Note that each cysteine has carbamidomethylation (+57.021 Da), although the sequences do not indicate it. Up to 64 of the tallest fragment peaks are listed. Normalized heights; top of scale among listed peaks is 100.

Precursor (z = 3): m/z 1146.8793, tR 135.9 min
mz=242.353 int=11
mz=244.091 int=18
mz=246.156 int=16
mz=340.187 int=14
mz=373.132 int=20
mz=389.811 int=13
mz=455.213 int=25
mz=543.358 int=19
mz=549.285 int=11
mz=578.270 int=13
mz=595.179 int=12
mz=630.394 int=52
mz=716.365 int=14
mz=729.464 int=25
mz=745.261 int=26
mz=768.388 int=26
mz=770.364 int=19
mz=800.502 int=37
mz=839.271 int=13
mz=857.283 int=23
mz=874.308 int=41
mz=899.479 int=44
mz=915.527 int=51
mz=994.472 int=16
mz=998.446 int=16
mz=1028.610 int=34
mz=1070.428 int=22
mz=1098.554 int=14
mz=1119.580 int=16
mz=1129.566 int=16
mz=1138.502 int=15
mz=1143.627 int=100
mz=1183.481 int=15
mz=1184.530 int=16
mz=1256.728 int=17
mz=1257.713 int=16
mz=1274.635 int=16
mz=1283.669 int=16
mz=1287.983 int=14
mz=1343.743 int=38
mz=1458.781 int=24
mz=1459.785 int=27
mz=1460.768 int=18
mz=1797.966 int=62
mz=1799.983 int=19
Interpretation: NEEENEEPVLQSNEPELDSIDLDAVSALLAR (0.99)
Modified residues: none
Elemental formula: C144H232N38O59
Monoisotopic mass: 3437.6322 Da
Mass error: -4.7 ppm
Cleavages seen: 17 of 30
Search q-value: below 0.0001
Assigned peaks: 244.091 [b2], 246.156 [y2], 340.187 [internal PEL], 373.132 [b3], 455.213 [internal EEPV], 543.358 [y5], 630.394 [y6], 729.464 [y7], 745.261 [b6], 800.502 [y8], 857.283 [b7-NH3], 874.308 [b7], 899.479 [y17(2+)], 915.527 [y9], 1028.610 [y10], 1070.428 [b9], 1119.580 [y21-H2O(2+)], 1143.627 [y11], 1256.728 [y12], 1343.743 [y13], 1458.781 [y14], 1459.785 [y14 iso1], 1797.966 [y17]

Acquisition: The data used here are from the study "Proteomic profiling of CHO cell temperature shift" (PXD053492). Derived from Cricetulus griseus. The sample: strain: CHO-K1 (monoclonal antibody producing); material: cells; medium: SFM-II; treatment: 37 °C (no shift). Enzymatic digestion was performed using trypsin. These are HCD spectra acquired on Orbitrap Eclipse.